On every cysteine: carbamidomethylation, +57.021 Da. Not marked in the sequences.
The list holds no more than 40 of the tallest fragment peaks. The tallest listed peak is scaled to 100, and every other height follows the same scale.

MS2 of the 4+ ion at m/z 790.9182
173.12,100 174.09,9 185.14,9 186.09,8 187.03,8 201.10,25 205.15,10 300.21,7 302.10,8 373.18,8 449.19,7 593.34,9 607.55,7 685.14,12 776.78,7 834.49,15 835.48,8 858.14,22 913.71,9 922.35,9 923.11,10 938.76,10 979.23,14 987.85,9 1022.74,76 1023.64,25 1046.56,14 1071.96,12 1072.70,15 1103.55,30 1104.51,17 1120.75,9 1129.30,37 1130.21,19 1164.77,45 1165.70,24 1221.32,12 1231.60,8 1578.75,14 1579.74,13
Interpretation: SIFGEDALANVSIEK[+8.0142]PIHQGPDAAVTGHIR[+10.0083]
How sure: almost certain, 99%
Molecular formula: C126[13C]12H220N34[15N]6O44; Monoisotopic mass: 3159.6432 Da; Precursor mass error: +0.2 ppm; Explained intensity: 76%; Cleavages seen: 18 of 29; Neutral mass: 3159.644 Da; Stretches of unproven order: S1-I2, G4-A7, P16-I17, P21-D22, A23-V25, T26-I29
Labelled peaks:
a2	173.12
y1	185.14
b2	201.10
y5	593.34
y12-H2O++	607.55
y13++	685.14
y22+++	776.78
y8	834.49
y8 isotope	835.48
y16++	858.14
y17-H2O++ or y26-H2O+++	913.71
y17++	922.35
y27+++	938.76
y18++	979.23
y28+++	987.85
y19++	1022.74
y10	1046.56
y20++	1071.96
y11	1103.55
y11 isotope	1104.51
y21++	1129.30
y22++	1164.77
y23++	1221.32
y12	1231.60
y15	1578.75
y15 isotope	1579.74

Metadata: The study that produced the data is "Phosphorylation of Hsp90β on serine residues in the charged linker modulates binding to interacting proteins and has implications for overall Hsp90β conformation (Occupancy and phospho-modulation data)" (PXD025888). Sample from Homo sapiens. The instrument used was Orbitrap Fusion. Fragment m/z values are accurate only to about 0.5.